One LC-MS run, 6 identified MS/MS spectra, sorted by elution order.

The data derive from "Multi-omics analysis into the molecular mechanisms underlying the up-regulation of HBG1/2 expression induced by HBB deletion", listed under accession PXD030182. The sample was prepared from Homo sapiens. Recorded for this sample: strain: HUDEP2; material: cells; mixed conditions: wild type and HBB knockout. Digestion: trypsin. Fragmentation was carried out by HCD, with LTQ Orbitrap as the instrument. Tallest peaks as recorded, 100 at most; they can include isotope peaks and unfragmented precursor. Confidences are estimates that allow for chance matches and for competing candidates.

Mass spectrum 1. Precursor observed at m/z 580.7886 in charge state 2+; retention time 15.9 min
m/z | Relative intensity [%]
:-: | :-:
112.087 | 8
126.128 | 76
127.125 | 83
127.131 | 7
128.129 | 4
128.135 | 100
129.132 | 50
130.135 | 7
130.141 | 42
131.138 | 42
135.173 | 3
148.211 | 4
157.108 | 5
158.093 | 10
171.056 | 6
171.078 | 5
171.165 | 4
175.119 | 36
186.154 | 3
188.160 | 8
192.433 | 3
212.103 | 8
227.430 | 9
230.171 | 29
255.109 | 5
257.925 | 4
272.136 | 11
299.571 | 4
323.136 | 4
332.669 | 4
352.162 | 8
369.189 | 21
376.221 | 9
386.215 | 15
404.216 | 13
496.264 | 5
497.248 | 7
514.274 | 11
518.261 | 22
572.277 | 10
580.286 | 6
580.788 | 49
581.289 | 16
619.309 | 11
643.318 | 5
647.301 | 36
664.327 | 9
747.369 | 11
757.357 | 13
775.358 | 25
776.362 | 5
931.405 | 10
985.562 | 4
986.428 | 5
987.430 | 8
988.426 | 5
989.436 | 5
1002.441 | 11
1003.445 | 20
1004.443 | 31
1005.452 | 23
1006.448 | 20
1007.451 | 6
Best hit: [+229.1629]-C[+71.0371]NEQPNR
Chance of being right: 90%
Labelled peaks: 112.087 is immonium R-17, 126.128 is reporter, 127.125 is reporter, 127.131 is reporter, 128.129 is reporter, 128.135 is reporter, 129.132 is reporter, 130.135 is reporter, 130.141 is reporter, 131.138 is reporter, 157.108 is y1-18, 158.093 is y1-17, 175.119 is y1, 212.103 is internal PN, 230.171 is tag ion, 272.136 is y2-17, 369.189 is y3-17, 376.221 is a1, 386.215 is y3, 404.216 is b1, 496.264 is y4-18, 497.248 is y4-17, 514.274 is y4, 518.261 is b2, 572.277 is p-17^2, 580.788 is p^2, 581.289 is p^2+i, 619.309 is a3, 643.318 is y5, 647.301 is b3, 747.369 is a4, 757.357 is y6, 775.358 is b4, 776.362 is b4+i

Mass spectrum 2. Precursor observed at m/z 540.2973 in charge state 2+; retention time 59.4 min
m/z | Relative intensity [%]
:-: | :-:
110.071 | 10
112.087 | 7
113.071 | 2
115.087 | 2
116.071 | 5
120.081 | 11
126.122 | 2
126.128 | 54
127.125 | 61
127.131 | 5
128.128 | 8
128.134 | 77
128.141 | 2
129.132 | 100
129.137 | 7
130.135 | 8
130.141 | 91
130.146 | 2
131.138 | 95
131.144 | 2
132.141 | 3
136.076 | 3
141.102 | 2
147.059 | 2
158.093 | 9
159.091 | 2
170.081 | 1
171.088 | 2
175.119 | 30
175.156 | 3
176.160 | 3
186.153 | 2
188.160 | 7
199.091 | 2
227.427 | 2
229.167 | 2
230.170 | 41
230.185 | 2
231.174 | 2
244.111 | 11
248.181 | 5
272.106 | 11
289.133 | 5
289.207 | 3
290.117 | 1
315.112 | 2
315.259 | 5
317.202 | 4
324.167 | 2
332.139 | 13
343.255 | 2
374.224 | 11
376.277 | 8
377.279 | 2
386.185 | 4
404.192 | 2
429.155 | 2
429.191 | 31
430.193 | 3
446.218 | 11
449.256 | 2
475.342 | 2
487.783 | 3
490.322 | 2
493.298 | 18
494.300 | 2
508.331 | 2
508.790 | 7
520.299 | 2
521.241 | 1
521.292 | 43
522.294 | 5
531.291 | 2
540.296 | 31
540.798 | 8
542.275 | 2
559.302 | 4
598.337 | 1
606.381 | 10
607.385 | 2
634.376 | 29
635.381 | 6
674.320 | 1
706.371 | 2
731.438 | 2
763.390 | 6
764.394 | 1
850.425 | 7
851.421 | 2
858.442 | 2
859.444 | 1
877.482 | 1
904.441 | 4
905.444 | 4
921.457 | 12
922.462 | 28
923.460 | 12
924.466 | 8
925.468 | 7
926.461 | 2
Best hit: [+229.1629]-SGFLPC[+71.0371]R
Chance of being right: 90%
Protein's organism: Homo sapiens
Labelled peaks: 112.087 is immonium R-17, 120.081 is immonium F, 126.122 is reporter, 126.128 is reporter, 127.125 is reporter, 127.131 is reporter, 128.128 is reporter, 128.134 is reporter, 128.141 is reporter, 129.132 is reporter, 129.137 is reporter, 130.135 is reporter, 130.141 is reporter, 130.146 is reporter, 131.138 is reporter, 131.144 is reporter, 132.141 is reporter+i, 158.093 is y1-17, 175.119 is y1, 230.170 is tag ion, 231.174 is tag ion+i, 244.111 is internal PC[+71.0371]-28, 272.106 is internal PC[+71.0371], 289.207 is a1, 317.202 is b1, 332.139 is y2-17, 374.224 is b2, 429.191 is y3-17, 430.193 is y3-17+i, 446.218 is y3, 493.298 is a3, 494.300 is a3+i, 521.292 is b3, 522.294 is b3+i, 531.291 is p-18^2, 540.296 is p^2, 540.798 is p^2+i, 542.275 is y4-17, 559.302 is y4, 606.381 is a4, 607.385 is a4+i, 634.376 is b4, 635.381 is b4+i, 706.371 is y5, 763.390 is y6, 764.394 is y6+i

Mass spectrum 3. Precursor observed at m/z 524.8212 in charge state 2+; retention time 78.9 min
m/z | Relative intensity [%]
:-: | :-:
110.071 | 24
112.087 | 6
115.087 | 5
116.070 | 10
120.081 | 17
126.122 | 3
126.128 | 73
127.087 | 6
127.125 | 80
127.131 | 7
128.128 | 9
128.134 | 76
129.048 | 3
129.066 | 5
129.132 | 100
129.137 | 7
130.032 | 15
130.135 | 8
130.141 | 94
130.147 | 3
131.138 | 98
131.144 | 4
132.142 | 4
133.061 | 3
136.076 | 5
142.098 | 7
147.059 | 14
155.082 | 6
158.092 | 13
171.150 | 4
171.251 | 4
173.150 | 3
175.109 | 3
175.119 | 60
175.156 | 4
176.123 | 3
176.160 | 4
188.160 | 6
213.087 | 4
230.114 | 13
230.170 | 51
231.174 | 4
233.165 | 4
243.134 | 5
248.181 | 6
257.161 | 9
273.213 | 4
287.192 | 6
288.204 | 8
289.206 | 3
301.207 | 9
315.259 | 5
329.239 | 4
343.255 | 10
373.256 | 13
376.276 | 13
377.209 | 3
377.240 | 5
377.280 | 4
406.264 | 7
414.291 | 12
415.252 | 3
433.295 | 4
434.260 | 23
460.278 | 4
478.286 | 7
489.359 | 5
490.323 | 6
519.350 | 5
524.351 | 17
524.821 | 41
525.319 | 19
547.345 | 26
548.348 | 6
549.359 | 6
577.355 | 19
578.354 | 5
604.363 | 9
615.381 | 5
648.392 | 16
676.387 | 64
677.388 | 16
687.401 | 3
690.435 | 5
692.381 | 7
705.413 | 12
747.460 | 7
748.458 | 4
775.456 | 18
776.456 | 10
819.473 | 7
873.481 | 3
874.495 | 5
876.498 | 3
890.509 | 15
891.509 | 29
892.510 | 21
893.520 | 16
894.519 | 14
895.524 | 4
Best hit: (tmt)-GFLEVVR
Chance of being right: 99%
Protein's organism: Homo sapiens
Residues the ladder does not order: none
Labelled peaks: 112.087 is immonium R-17, 120.081 is immonium F, 126.122 is reporter, 126.128 is reporter, 127.125 is reporter, 127.131 is reporter, 128.128 is reporter, 128.134 is reporter, 129.132 is reporter, 129.137 is reporter, 130.135 is reporter, 130.141 is reporter, 130.147 is reporter, 131.138 is reporter, 131.144 is reporter, 132.142 is reporter+i, 158.092 is y1-17, 175.119 is y1, 176.123 is y1+i, 230.170 is tag ion, 231.174 is tag ion+i, 257.161 is y2-17, 287.192 is b1, 373.256 is y3, 406.264 is a2, 434.260 is b2, 519.350 is a3, 524.821 is p^2, 525.319 is p^2+i, 547.345 is b3, 548.348 is b3+i, 615.381 is y5, 648.392 is a4, 676.387 is b4, 677.388 is b4+i, 747.460 is a5, 748.458 is a5+i, 775.456 is b5, 776.456 is b5+i

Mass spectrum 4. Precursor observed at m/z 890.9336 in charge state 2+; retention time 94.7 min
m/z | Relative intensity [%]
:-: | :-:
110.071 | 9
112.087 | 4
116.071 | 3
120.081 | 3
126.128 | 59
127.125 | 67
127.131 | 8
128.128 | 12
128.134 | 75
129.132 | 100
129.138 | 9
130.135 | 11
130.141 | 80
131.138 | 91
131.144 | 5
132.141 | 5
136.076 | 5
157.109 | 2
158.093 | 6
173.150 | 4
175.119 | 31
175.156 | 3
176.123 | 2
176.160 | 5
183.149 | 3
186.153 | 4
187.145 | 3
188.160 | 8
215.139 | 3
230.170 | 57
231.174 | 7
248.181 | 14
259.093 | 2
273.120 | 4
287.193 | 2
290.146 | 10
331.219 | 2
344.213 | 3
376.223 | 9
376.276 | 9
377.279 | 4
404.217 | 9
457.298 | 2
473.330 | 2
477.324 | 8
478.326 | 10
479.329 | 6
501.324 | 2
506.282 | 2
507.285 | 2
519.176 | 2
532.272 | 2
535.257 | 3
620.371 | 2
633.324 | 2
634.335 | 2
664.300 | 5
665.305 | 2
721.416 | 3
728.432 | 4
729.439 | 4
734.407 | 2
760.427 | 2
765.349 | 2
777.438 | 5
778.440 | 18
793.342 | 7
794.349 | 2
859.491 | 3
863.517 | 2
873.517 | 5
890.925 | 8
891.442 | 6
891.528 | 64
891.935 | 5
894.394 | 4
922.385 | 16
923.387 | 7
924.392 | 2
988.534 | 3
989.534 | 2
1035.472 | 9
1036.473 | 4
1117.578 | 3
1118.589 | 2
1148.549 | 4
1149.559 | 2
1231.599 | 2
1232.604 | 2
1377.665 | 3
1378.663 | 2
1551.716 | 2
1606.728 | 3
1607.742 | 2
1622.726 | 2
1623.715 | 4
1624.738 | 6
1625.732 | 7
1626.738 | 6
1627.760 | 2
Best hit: [+229.1629]-C[+71.0371]MEEELLTIEDR
Chance of being right: 90%
Protein's organism: Homo sapiens
Labelled peaks: 112.087 is immonium R-17, 126.128 is reporter, 127.125 is reporter, 127.131 is reporter, 128.128 is reporter, 128.134 is reporter, 129.132 is reporter, 129.138 is reporter, 130.135 is reporter, 130.141 is reporter, 131.138 is reporter, 131.144 is reporter, 132.141 is reporter+i, 157.109 is y1-18, 158.093 is y1-17, 175.119 is y1, 176.123 is y1+i, 230.170 is tag ion, 231.174 is tag ion+i, 273.120 is y2-17, 290.146 is y2, 376.223 is a1, 404.217 is b1, 519.176 is internal MEEE, 532.272 is y4, 535.257 is b2, 633.324 is y5, 664.300 is b3, 665.305 is b3+i, 765.349 is a4, 793.342 is b4, 794.349 is b4+i, 859.491 is y7, 894.394 is a5, 922.385 is b5, 923.387 is b5+i, 924.392 is b5+2i, 988.534 is y8, 989.534 is y8+i, 1035.472 is b6, 1036.473 is b6+i, 1117.578 is y9, 1118.589 is y9+i, 1148.549 is b7, 1149.559 is b7+i, 1231.599 is b8-18, 1232.604 is b8-18+i, 1377.665 is y11, 1378.663 is y11+i

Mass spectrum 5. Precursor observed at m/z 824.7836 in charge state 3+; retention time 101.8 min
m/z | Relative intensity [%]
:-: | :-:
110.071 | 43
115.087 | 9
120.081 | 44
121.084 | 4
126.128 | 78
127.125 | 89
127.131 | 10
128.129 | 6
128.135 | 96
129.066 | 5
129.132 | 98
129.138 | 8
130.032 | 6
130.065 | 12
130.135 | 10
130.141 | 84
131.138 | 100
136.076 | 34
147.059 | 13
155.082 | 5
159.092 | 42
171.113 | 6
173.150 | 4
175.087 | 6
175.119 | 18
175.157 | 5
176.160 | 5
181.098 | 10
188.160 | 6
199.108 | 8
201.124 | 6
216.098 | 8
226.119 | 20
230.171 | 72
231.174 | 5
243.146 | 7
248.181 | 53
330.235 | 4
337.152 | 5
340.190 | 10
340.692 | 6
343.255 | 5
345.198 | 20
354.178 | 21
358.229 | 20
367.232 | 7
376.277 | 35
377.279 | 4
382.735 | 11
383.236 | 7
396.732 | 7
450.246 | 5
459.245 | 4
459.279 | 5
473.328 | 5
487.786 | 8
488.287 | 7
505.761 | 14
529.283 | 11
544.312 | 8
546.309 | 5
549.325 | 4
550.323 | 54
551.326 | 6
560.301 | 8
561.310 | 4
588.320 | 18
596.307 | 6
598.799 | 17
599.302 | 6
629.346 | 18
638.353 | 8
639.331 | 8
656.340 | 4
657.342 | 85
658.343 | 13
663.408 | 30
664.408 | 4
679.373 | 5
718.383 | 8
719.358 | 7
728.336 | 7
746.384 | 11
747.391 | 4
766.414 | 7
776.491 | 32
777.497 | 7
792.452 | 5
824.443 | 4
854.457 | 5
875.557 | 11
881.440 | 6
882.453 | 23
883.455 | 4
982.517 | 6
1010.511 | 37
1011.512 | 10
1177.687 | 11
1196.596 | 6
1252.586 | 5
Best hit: [+229.1629]-DPSQPQQWVSSQVLLC[+71.0371]K[+229.1629]
Chance of being right: 90%
Protein's organism: Homo sapiens
Labelled peaks: 126.128 is reporter, 127.125 is reporter, 127.131 is reporter, 128.129 is reporter, 128.135 is reporter, 129.132 is reporter, 129.138 is reporter, 130.135 is reporter, 130.141 is reporter, 131.138 is reporter, 159.092 is immonium W, 230.171 is tag ion, 231.174 is tag ion+i, 345.198 is b1, 354.178 is internal QPQ, 376.277 is y1, 377.279 is y1+i, 529.283 is b3, 550.323 is y2, 551.326 is y2+i, 629.346 is a4, 639.331 is b4-18, 657.342 is b4, 658.343 is b4+i, 663.408 is y3, 664.408 is y3+i, 776.491 is y4, 777.497 is y4+i, 854.457 is a6, 875.557 is y5, 882.453 is b6, 883.455 is b6+i, 982.517 is a7, 1010.511 is b7, 1011.512 is b7+i, 1177.687 is y8, 1196.596 is b8

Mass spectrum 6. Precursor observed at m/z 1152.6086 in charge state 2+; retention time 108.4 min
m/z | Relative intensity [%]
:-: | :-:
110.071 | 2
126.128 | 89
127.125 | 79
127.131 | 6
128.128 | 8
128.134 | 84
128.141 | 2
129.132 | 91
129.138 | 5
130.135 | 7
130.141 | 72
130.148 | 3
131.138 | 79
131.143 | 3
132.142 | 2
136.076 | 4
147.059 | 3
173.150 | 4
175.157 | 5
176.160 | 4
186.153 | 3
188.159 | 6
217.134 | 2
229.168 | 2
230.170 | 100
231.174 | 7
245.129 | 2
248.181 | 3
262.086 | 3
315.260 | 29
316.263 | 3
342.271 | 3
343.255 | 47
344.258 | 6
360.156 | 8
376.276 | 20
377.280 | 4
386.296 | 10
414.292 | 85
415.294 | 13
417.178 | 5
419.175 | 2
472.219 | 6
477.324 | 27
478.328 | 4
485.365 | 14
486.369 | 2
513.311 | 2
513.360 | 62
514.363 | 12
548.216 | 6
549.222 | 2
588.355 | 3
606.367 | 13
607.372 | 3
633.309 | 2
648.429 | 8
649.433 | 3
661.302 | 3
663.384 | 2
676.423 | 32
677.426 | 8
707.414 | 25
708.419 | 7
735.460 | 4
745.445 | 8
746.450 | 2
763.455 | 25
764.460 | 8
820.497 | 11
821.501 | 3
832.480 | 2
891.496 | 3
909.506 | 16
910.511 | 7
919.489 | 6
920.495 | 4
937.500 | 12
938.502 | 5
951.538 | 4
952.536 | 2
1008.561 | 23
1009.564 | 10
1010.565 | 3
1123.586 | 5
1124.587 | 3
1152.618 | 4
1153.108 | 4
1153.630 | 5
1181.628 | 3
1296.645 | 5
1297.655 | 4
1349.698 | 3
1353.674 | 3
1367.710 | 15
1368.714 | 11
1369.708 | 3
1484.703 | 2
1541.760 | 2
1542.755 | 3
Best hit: [+229.1629]-IAVYSC[+71.0371]PFDGMITETK[+229.1629]
Chance of being right: 90%
Protein's organism: Homo sapiens
Labelled peaks: 126.128 is reporter, 127.125 is reporter, 127.131 is reporter, 128.128 is reporter, 128.134 is reporter, 128.141 is reporter, 129.132 is reporter, 129.138 is reporter, 130.135 is reporter, 130.141 is reporter, 130.148 is reporter, 131.138 is reporter, 131.143 is reporter, 132.142 is reporter+i, 136.076 is immonium Y, 217.134 is internal PF-28, 230.170 is tag ion, 231.174 is tag ion+i, 245.129 is internal PF, 262.086 is internal SC[+71.0371], 315.260 is a1, 316.263 is a1+i, 343.255 is b1, 344.258 is b1+i, 360.156 is internal PFD, 376.276 is y1, 377.280 is y1+i, 386.296 is a2, 414.292 is b2, 415.294 is b2+i, 417.178 is internal PFDG, 419.175 is internal C[+71.0371]PF, 477.324 is y2, 478.328 is y2+i, 485.365 is a3, 486.369 is a3+i, 513.360 is b3, 514.363 is b3+i, 548.216 is internal PFDGM, 549.222 is internal PFDGM+i, 588.355 is y3-18, 606.367 is y3, 607.372 is y3+i, 648.429 is a4, 649.433 is a4+i, 661.302 is internal PFDGMI, 676.423 is b4, 677.426 is b4+i, 707.414 is y4, 708.419 is y4+i, 735.460 is a5, 745.445 is b5-18, 746.450 is b5-18+i, 763.455 is b5, 764.460 is b5+i, 820.497 is y5, 821.501 is y5+i, 909.506 is a6, 910.511 is a6+i, 919.489 is b6-18, 920.495 is b6-18+i, 937.500 is b6, 938.502 is b6+i, 951.538 is y6, 952.536 is y6+i, 1008.561 is y7, 1009.564 is y7+i, 1010.565 is y7+2i, 1123.586 is y8, 1124.587 is y8+i, 1153.630 is a8, 1181.628 is b8, 1296.645 is b9, 1297.655 is b9+i, 1349.698 is y10-18, 1353.674 is b10, 1367.710 is y10, 1368.714 is y10+i, 1369.708 is y10+2i, 1484.703 is b11, 1541.760 is y11, 1542.755 is y11+i